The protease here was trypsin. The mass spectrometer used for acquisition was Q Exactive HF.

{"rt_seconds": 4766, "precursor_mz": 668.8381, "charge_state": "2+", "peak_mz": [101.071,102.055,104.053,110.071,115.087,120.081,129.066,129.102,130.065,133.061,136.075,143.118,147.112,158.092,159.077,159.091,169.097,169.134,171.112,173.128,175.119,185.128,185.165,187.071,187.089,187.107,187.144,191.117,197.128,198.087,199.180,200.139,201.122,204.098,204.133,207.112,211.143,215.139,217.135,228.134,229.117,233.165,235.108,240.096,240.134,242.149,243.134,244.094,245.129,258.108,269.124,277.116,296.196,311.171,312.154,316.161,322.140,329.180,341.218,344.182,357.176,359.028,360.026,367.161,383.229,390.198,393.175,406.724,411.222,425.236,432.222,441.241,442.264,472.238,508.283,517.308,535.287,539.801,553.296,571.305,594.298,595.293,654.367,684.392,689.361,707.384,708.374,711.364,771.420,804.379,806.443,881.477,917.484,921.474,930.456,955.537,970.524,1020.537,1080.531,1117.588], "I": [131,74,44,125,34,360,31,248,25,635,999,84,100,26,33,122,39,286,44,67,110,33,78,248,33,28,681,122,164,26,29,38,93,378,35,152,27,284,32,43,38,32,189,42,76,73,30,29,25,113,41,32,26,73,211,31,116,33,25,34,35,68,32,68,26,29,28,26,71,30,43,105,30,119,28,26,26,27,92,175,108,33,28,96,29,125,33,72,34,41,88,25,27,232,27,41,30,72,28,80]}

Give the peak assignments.
  133.061 y1 +N
  204.098 y2 +A
  367.161 y3 +Y
  215.139 b2 +TL
  344.182 b3 +E
  472.238 b4 +Q
  571.305 b5 +V
  684.392 b6 +I
  970.524 b9 +QSA
  187.071 y2-NH3
  197.128 b2-H2O
  553.296 b5-H2O
  881.477 b8-H2O
  187.144 a2
  159.077 int SA
  200.139 int QV-CO
  207.112 int AY-CO
  228.134 int QV
  235.108 int AY
  240.096 int EQ-H2O
  242.149 int IQ
  243.134 int LE
  258.108 int EQ
  311.171 int IQS-H2O
  322.140 int SAY
  329.180 int IQS
  341.218 int QVI
  357.176 int EQV
  393.175 int SAYA
  101.071 immonium Q
  102.055 immonium E
  136.075 immonium Y

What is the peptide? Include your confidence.
TLEQVIQSAYAN [99%]

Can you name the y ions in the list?
y1, y2 and y3.